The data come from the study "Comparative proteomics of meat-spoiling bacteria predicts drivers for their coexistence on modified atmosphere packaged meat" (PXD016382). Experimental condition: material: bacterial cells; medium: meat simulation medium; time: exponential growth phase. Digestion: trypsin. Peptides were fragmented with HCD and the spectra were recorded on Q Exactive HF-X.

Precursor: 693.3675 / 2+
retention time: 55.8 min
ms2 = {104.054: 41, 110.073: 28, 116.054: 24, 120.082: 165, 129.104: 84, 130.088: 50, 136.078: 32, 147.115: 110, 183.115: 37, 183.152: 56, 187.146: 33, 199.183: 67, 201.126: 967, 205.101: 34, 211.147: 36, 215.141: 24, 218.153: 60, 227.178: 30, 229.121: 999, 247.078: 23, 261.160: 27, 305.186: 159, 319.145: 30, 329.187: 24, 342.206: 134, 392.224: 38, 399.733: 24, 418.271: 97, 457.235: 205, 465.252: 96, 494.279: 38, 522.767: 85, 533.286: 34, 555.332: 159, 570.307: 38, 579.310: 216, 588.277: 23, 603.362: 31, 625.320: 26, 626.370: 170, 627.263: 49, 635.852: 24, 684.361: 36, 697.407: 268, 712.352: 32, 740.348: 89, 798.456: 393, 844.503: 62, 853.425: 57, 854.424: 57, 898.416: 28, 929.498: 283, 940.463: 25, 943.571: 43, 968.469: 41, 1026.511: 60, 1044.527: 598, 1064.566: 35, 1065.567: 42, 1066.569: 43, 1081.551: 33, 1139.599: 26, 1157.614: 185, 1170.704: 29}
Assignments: 147.115 -> y1 +K, 218.153 -> y2 +A, 305.186 -> y3 +S, 418.271 -> y4 +L, 555.332 -> y5 +H, 626.370 -> y6 +A, 697.407 -> y7 +A, 798.456 -> y8 +T, 399.733 -> y8 2+, 929.498 -> y9 +M, 465.252 -> y9 2+, 1044.527 -> y10 +D, 522.767 -> y10 2+, 1157.614 -> y11 +L, 579.310 -> y11 2+, 635.852 -> y12 2+ +L, 229.121 -> b2 +DL, 342.206 -> b3 +L, 457.235 -> b4 +D, 588.277 -> b5 +M, 968.469 -> b9, 1081.551 -> b10 +L, 129.104 -> y1-H2O, 130.088 -> y1-NH3, 1026.511 -> y10-H2O, 1139.599 -> y11-H2O, 570.307 -> y11-H2O 2+, 201.126 -> a2, 940.463 -> a9, 684.361 -> precursor-H2O 2+, 199.183 -> int LL-CO, 227.178 -> int LL, 247.078 -> int DM, 104.054 -> imm. M, 110.073 -> imm. H
Proposed sequence: DLLDMTAAHLSAK (99%)
Modifications: none
Formula: C59H100N16O20S
Calculated monoisotopic mass: 1384.7021 Da
Precursor error: +13.3 ppm
Backbone bonds with an ion: 12 of 12
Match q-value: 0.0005
Peptide ends: one end was not made by the enzyme